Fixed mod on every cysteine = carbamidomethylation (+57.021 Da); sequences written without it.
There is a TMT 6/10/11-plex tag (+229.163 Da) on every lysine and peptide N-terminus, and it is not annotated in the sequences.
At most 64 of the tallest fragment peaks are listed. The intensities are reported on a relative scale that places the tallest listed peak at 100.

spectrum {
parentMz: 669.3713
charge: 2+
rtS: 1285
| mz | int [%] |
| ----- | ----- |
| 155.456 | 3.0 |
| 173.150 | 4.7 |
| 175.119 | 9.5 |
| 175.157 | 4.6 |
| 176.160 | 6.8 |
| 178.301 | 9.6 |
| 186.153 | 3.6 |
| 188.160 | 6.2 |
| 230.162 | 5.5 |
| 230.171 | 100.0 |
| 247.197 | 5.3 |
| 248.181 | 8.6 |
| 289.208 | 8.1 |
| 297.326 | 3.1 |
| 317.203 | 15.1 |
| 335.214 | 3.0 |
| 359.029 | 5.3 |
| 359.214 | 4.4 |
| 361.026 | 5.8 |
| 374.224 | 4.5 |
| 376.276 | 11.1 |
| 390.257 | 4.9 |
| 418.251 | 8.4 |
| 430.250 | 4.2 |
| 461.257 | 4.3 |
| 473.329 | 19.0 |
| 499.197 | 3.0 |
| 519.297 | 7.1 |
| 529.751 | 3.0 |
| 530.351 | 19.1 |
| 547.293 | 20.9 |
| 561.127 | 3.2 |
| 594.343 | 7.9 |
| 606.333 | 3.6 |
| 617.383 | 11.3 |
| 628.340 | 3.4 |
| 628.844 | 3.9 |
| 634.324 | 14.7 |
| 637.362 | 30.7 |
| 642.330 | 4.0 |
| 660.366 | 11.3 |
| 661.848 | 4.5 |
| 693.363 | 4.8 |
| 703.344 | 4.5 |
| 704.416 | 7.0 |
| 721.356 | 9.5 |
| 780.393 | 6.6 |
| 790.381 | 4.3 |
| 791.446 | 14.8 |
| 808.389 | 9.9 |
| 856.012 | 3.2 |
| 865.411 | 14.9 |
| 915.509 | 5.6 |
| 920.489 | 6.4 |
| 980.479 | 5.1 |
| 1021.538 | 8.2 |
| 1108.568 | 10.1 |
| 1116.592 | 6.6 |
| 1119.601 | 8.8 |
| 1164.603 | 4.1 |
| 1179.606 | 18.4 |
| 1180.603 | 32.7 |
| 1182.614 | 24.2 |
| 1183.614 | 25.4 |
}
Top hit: STESSSGPK, probability 99%
Error: +3.0 ppm | Matched intensity: 53% | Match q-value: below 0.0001 | Protein's organism: Mus musculus | Measured neutral mass: 1336.728 Da | Stretches of unproven order: none
Fragment matches: 230.171 is whole tag; 289.208 is a1; 317.203 is b1; 376.276 is y1; 390.257 is a2; 418.251 is b2; 473.329 is y2; 519.297 is a3; 530.351 is y3; 547.293 is b3; 606.333 is a4; 617.383 is y4; 634.324 is b4; 660.366 is precursor-H2O++; 693.363 is a5; 703.344 is b5-H2O; 704.416 is y5; 721.356 is b5; 780.393 is a6; 790.381 is b6-H2O; 791.446 is y6; 808.389 is b6; 865.411 is b7; 920.489 is y7; 1021.538 is y8

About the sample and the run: Biological source: Mus musculus. The sample: material: spinal cord, Triton X-100 insoluble fraction; extract: 0.5% Triton X-100 insoluble fraction. Digested with trypsin. Mass spectrometer used: Orbitrap Fusion Lumos.